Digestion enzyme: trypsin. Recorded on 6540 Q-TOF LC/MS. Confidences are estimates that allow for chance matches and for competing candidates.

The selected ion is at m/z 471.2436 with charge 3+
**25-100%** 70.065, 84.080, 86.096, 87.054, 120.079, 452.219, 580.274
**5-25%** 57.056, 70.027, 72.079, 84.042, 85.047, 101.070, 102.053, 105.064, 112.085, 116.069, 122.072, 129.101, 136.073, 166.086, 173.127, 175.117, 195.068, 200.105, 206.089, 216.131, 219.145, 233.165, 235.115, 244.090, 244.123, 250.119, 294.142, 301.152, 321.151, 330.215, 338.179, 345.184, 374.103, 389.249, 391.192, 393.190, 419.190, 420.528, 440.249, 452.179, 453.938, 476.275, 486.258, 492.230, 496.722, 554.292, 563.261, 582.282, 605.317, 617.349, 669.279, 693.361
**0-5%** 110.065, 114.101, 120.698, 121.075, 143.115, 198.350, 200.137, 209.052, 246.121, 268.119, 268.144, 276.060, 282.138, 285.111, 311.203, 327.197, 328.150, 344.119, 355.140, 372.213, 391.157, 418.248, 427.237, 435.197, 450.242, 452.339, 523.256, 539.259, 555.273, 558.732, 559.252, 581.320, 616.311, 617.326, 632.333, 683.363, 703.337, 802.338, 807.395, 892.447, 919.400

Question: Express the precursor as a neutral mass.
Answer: In daltons, 1410.709, from (m/z − 1.00728) × 3.

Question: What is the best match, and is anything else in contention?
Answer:
#1 SKIFENLQNYR (confidence 0.90)

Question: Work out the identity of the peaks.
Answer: 175.117 y1 | 338.179 y2 | 452.219 y3 | 580.274 y4 | 693.361 y5 | 807.395 y6 | 216.131 b2 | 476.275 b4 | 605.317 b5 | 321.151 y2-NH3 | 435.197 y3-NH3 | 563.261 y4-NH3 | 919.400 y7-NH3 | 311.203 b3-H2O | 389.249 KIF internal | 391.157 FEN internal | 84.042 immonium E-H2O | 84.080 immonium K-NH3 | 86.096 immonium L/I | 87.054 immonium N | 101.070 immonium Q | 102.053 immonium E | 112.085 immonium R-NH3 | 120.079 immonium F | 136.073 immonium Y

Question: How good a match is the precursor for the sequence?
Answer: The calculated m/z equals 471.2491; accordingly, the error equals -11.7 ppm.

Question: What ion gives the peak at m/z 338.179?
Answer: m/z 338.179 is labelled y2, which refers to the last 2 residues (YR), charge 1+.

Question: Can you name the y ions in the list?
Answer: y1, y2, y3, y4, y5 and y6.

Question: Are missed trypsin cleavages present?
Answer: missed=1; after K2.